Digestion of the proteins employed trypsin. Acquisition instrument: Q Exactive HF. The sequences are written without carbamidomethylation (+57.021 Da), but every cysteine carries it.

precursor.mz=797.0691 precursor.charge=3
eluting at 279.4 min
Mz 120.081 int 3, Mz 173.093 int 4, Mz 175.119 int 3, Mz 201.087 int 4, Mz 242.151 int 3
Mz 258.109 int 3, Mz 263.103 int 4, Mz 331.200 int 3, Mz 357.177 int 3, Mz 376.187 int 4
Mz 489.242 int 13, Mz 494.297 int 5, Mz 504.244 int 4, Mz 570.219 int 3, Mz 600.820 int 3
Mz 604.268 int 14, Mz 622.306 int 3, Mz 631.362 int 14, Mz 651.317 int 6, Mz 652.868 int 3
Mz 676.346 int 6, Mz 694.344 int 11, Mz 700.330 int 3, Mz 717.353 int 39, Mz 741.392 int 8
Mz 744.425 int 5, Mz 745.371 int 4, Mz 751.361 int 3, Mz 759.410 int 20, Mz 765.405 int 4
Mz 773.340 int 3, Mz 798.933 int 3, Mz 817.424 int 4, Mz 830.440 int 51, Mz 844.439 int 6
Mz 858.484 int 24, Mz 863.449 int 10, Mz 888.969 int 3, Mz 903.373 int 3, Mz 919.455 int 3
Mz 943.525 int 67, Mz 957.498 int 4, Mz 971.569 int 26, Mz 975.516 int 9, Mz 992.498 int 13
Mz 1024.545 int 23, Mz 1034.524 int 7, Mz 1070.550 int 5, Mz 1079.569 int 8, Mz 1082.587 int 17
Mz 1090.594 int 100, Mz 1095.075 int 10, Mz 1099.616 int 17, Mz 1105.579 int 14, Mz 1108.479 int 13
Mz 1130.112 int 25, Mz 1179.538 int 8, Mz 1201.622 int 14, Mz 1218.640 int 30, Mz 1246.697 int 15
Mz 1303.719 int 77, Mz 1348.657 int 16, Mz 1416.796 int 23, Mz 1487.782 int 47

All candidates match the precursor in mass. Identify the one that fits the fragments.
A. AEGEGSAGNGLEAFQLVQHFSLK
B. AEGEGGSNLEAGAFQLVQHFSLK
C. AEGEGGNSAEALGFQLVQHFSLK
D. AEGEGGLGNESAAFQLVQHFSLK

C, sequence AEGEGGNSAEALGFQLVQHFSLK.

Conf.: 0.99
Interpreted peaks:
494.297  y4
631.362  y5
759.410  y6
858.484  y7
971.569  y8
1099.616  y9
1246.697  y10
1303.719  y11
1416.796  y12
744.425  y13++
201.087  b2
258.109  b3
1082.587  y9-NH3
173.093  a2
242.151  internal-ALG
120.081  imm. F